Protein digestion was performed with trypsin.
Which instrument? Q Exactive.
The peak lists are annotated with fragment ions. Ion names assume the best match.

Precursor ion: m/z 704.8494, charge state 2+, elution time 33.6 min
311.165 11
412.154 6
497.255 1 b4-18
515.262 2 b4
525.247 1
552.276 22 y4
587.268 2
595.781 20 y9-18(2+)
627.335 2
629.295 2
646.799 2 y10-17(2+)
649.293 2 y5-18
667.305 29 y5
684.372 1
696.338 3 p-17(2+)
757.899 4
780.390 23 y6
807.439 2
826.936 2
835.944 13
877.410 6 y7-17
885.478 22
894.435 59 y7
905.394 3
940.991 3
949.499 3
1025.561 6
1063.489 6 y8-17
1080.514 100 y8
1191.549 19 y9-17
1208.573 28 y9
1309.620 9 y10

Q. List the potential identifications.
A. VTQWNLDFTER (prob. 0.99)